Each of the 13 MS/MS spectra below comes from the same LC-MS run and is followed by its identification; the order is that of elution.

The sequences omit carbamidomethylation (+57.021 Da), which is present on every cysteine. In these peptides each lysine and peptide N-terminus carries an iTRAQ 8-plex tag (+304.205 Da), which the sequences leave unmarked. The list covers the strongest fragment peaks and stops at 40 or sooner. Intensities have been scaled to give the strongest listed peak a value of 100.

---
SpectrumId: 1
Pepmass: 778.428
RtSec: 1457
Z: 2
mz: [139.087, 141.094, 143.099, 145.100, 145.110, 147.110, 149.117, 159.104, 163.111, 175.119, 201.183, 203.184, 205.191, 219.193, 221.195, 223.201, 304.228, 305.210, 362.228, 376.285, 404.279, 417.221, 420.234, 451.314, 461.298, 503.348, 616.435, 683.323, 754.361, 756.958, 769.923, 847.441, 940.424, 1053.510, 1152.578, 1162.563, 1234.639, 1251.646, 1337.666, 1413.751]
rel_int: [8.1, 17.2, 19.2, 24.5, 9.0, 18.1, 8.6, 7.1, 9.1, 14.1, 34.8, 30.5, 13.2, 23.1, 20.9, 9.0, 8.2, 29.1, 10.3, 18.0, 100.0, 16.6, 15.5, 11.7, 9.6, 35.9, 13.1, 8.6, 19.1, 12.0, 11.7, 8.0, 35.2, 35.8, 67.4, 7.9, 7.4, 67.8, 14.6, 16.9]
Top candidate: VVLGEAHEQNR
Probability: 99%
Calculated monoisotopic mass: 1554.8421 Da | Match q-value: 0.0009 | Precursor neutral mass: 1554.841 Da
Fragment matches: {"y1+": 175.119, "y3+": 417.221, "y5+": 683.323, "y6+": 754.361, "y8+": 940.424, "y9+": 1053.510, "y10+": 1152.578, "b1+": 404.279, "b2+": 503.348, "b3+": 616.435, "a1+": 376.285, "prec-NH3++": 769.923}

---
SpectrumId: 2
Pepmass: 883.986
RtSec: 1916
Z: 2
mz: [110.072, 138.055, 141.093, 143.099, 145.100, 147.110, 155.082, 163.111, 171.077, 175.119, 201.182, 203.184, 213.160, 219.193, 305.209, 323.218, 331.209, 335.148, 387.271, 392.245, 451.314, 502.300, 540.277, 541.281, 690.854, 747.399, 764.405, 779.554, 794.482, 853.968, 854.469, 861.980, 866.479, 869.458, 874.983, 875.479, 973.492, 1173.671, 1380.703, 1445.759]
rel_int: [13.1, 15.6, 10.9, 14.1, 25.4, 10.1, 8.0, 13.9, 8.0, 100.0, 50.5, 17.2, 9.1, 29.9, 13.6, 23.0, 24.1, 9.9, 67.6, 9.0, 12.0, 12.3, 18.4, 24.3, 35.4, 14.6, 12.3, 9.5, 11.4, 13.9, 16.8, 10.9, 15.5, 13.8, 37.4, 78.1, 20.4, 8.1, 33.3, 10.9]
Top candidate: SFVRPSGTEDIVR
Probability: 99%
Calculated monoisotopic mass: 1765.9630 Da | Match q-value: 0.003 | Precursor neutral mass: 1765.957 Da
Fragment matches: {"y1+": 175.119, "y3+": 387.271, "y4+": 502.300, "y9+": 973.492, "b1+": 392.245, "b4+": 794.482, "b10+": 1380.703, "b10++": 690.854, "b11++": 747.399, "prec-H2O++": 874.983, "prec-NH3++": 875.479, "internal-IV": 213.160}

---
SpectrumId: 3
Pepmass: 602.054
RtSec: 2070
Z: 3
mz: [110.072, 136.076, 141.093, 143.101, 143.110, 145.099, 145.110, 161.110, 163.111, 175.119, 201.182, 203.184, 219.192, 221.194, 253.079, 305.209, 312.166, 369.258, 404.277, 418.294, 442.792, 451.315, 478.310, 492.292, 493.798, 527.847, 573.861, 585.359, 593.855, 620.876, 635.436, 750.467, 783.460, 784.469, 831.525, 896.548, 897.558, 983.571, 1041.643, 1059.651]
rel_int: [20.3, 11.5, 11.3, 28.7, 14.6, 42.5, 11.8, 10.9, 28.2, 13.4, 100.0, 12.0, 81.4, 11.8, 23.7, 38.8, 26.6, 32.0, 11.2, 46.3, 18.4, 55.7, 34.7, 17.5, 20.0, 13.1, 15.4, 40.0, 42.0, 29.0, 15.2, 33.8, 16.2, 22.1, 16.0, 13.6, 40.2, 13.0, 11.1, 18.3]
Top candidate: KFAVDAIK
Probability: 99%
Calculated monoisotopic mass: 1803.1386 Da | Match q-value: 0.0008 | Precursor neutral mass: 1803.140 Da
Fragment matches: {"y1+": 451.315, "y3+": 635.436, "y4+": 750.467, "b1++": 369.258, "b2++": 442.792, "b3++": 478.310, "b4++": 527.847, "b5++": 585.359, "b6++": 620.876, "y5-H2O+": 831.525, "tag ion": 305.209}

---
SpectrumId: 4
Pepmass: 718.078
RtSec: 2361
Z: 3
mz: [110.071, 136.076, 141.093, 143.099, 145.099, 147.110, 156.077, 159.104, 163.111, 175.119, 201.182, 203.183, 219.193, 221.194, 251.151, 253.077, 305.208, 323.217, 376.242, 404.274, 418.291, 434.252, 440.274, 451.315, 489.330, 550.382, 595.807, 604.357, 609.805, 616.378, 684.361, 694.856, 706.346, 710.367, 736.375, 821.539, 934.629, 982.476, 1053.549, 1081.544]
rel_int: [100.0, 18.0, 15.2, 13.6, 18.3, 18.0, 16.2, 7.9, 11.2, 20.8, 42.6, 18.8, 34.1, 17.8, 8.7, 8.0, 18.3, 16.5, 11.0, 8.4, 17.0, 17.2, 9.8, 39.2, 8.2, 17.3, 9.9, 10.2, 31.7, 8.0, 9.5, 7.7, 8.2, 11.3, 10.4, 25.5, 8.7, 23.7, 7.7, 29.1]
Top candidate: EFESQGVHLGTIVK
Probability: 99%
Calculated monoisotopic mass: 2151.2149 Da | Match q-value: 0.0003 | Precursor neutral mass: 2151.212 Da
Fragment matches: {"y1+": 451.315, "y2+": 550.382, "y5+": 821.539, "y6+": 934.629, "b1+": 434.252, "b3+": 710.367, "b6+": 982.476, "b7+": 1081.544, "b8++": 609.805, "b10++": 694.856, "b11-H2O++": 736.375, "a7+": 1053.549, "internal-HL": 251.151, "imm(H)": 110.071}

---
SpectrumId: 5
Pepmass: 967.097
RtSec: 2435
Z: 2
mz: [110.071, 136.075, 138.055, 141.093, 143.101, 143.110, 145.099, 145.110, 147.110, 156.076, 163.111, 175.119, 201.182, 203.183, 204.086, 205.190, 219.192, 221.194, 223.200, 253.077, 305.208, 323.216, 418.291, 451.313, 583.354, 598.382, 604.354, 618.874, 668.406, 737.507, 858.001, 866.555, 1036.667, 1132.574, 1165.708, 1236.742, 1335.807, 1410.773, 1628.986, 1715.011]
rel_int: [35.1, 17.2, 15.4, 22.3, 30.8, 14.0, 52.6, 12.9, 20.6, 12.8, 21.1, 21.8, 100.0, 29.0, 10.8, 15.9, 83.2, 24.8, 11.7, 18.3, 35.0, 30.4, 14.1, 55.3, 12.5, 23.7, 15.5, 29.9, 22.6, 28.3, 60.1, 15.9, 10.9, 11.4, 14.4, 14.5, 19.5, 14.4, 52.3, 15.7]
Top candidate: KEAVEAVFK
Probability: 99%
Calculated monoisotopic mass: 1932.1812 Da | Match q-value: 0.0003 | Precursor neutral mass: 1932.179 Da
Fragment matches: {"y1+": 451.313, "y2+": 598.382, "b1+": 737.507, "b2+": 866.555, "b4+": 1036.667, "b5+": 1165.708, "b5++": 583.354, "b6+": 1236.742, "b6++": 618.874, "b7+": 1335.807, "b7++": 668.406}

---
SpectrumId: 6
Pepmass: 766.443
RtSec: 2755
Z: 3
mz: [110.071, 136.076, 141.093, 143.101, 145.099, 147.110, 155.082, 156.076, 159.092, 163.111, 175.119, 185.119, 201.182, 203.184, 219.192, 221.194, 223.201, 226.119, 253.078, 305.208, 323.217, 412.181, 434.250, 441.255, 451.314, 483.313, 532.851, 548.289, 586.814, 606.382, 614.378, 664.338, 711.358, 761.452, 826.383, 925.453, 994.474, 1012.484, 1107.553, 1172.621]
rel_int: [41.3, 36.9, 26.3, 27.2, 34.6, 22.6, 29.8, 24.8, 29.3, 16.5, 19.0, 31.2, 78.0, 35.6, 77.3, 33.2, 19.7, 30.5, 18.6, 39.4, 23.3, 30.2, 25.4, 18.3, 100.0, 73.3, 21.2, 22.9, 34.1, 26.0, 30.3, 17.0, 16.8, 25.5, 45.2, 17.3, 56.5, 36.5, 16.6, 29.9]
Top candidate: KLDVFFETEEK
Probability: 90%
Calculated monoisotopic mass: 2296.3083 Da | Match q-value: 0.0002 | Precursor neutral mass: 2296.307 Da
Fragment matches: {"y1+": 451.314, "b3++": 483.313, "b4++": 532.851, "b5++": 606.382}

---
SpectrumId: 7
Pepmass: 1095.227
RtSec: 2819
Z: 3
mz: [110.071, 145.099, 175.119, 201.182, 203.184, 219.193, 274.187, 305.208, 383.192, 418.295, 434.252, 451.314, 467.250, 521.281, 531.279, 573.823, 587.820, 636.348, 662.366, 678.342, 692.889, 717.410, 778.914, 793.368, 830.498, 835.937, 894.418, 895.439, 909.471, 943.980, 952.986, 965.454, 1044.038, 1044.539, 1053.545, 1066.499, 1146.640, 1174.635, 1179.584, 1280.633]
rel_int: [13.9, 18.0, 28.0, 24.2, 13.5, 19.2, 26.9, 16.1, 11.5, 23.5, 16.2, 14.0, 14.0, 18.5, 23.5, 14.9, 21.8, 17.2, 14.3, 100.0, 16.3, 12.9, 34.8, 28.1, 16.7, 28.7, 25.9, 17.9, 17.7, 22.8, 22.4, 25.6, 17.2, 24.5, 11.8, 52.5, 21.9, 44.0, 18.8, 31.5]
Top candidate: IEDRDQIPIGDDFSVTITATNTSSEVR
Probability: 90%
Calculated monoisotopic mass: 3282.6522 Da | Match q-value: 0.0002 | Precursor neutral mass: 3282.659 Da
Fragment matches: {"y1+": 175.119, "y2+": 274.187, "y6+": 678.342, "b1+": 418.295, "b3+": 662.366, "b5++": 467.250, "b6++": 531.279, "b7+": 1174.635, "b7++": 587.820, "b8++": 636.348, "b9++": 692.889, "b11++": 778.914, "b16++": 1053.545, "a7+": 1146.640, "internal-PIGD": 383.192}

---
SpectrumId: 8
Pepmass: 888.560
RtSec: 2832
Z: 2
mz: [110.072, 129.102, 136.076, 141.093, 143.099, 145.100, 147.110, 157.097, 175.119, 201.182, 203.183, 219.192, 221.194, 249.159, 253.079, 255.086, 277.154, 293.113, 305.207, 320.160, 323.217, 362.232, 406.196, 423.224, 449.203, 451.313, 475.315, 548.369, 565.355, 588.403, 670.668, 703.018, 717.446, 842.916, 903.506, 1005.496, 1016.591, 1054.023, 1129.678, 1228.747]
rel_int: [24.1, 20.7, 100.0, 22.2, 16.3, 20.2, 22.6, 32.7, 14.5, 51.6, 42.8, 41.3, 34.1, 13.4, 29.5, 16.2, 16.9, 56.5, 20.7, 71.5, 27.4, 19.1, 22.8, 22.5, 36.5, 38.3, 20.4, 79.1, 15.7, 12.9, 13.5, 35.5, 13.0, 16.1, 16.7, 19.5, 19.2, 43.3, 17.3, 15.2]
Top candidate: GLLEEGIIVPK
Probability: 99%
Calculated monoisotopic mass: 1775.1018 Da | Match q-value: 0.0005 | Precursor neutral mass: 1775.105 Da
Fragment matches: {"y1+": 451.313, "y2+": 548.369, "b1+": 362.232, "b2+": 475.315, "b3+": 588.403, "b4+": 717.446, "b6+": 903.506, "b7+": 1016.591, "b8+": 1129.678, "b9+": 1228.747}

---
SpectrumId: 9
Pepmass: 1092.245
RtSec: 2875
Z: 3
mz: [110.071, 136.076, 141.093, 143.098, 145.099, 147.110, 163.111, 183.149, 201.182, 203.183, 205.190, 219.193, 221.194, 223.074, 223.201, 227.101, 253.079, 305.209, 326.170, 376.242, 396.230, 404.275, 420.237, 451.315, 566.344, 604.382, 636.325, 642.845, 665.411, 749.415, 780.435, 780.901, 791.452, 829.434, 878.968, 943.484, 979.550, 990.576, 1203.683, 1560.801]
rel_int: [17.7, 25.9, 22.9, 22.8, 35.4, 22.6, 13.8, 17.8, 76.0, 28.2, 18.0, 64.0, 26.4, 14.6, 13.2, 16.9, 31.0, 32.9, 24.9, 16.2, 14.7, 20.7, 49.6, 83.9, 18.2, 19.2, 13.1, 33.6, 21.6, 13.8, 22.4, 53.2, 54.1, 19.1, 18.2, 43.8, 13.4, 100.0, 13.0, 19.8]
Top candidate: DTSKEDFEPVEWNVPIDVDK
Probability: 99%
Calculated monoisotopic mass: 3273.7173 Da | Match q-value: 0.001 | Precursor neutral mass: 3273.713 Da
Fragment matches: {"y1+": 451.315, "y2+": 566.344, "y3+": 665.411, "y4+": 780.435, "y6+": 990.576, "y8+": 1203.683, "b1+": 420.237, "b6++": 642.845, "b8+": 1560.801, "b8++": 780.901, "b9++": 829.434, "b10++": 878.968, "b11++": 943.484, "internal-EP": 227.101, "internal-EPV": 326.170}

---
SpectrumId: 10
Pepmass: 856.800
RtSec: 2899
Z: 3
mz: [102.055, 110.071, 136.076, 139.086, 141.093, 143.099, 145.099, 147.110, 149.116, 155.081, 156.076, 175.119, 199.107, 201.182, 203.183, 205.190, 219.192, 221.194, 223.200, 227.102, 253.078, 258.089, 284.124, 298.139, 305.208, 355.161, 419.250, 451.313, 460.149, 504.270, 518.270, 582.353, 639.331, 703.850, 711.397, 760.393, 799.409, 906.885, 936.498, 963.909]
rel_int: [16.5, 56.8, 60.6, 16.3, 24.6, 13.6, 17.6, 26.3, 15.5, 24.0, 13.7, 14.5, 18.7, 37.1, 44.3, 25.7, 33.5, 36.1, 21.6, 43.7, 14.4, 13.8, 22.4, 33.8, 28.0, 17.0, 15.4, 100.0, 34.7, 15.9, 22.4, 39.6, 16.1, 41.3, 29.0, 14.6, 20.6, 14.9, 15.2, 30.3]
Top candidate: HNDINHLEELLEEQVK
Probability: 90%
Calculated monoisotopic mass: 2567.3805 Da | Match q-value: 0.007 | Precursor neutral mass: 2567.378 Da
Fragment matches: {"y1+": 451.313, "b6++": 518.270, "b8++": 639.331, "b9++": 703.850, "b10++": 760.393, "imm(E)": 102.055, "imm(H)": 110.071}

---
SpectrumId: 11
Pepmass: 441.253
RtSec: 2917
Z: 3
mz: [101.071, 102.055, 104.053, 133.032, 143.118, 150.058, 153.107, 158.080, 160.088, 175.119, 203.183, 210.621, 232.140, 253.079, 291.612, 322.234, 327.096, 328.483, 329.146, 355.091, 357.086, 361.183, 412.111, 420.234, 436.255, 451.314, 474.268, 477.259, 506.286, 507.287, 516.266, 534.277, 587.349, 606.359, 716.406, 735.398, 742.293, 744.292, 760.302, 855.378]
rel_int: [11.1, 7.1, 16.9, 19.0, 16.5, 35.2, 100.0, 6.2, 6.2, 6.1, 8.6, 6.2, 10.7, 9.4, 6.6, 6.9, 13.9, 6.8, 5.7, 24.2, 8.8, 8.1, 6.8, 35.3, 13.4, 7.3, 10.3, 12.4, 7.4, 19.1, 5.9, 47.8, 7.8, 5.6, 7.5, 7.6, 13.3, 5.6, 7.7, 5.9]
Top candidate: MAVELLEGR
Probability: 99%
Calculated monoisotopic mass: 1320.7378 Da | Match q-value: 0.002 | Precursor neutral mass: 1320.737 Da
Fragment matches: {"y1+": 175.119, "y2+": 232.140, "y3+": 361.183, "y4+": 474.268, "y5+": 587.349, "y6+": 716.406, "b1+": 436.255, "b2+": 507.287, "b3+": 606.359, "b4+": 735.398, "imm(E)": 102.055, "imm(M)": 104.053}

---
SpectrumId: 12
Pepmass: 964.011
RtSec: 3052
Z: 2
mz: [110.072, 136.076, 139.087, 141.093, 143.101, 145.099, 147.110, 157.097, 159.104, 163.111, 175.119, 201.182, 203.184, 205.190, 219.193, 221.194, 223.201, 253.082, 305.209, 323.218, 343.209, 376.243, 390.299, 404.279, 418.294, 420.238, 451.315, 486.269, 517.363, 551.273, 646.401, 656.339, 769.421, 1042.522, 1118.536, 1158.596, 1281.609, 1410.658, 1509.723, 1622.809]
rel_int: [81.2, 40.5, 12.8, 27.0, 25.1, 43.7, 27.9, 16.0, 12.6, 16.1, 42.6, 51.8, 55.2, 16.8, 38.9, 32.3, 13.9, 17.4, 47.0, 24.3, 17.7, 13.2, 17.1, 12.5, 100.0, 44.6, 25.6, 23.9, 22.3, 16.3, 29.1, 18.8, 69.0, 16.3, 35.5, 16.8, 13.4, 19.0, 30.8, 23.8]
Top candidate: IVEYAYDLPSEAPR
Probability: 99%
Calculated monoisotopic mass: 1926.0041 Da | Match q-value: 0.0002 | Precursor neutral mass: 1926.007 Da
Fragment matches: {"y1+": 175.119, "y3+": 343.209, "y6+": 656.339, "y7+": 769.421, "y10+": 1118.536, "y11+": 1281.609, "y12+": 1410.658, "y13+": 1509.723, "b1+": 418.294, "b2+": 517.363, "b3+": 646.401, "b7+": 1158.596, "y10-NH3++": 551.273, "a1+": 390.299, "imm(Y)": 136.076}

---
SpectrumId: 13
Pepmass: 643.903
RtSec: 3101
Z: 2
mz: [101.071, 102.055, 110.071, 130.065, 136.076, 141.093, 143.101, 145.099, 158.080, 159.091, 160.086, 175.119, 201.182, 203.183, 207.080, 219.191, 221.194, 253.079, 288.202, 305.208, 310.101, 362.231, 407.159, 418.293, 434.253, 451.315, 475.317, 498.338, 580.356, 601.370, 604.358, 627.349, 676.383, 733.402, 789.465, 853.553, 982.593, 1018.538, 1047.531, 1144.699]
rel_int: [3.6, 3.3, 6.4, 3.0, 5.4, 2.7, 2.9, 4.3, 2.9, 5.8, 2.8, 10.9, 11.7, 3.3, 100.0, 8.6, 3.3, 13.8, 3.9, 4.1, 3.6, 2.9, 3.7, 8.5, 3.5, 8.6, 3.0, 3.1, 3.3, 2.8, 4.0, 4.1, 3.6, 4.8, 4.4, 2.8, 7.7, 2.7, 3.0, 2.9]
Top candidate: EELLPILR
Probability: 90%
Calculated monoisotopic mass: 1285.7912 Da | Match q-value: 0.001 | Precursor neutral mass: 1285.791 Da
Fragment matches: {"y1+": 175.119, "y2+": 288.202, "y4+": 498.338, "y7+": 853.553, "b1+": 434.253, "b3+": 676.383, "b4+": 789.465, "imm(E)": 102.055}

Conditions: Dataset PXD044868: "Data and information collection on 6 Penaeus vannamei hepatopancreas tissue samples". Taxon: Penaeus vannamei. Sample conditions: material: hepatopancreas; treatment: white spot syndrome virus infection; time: 12 h post infection. Enzymatic digestion was performed using trypsin. Instrument for these spectra: Q Exactive HF.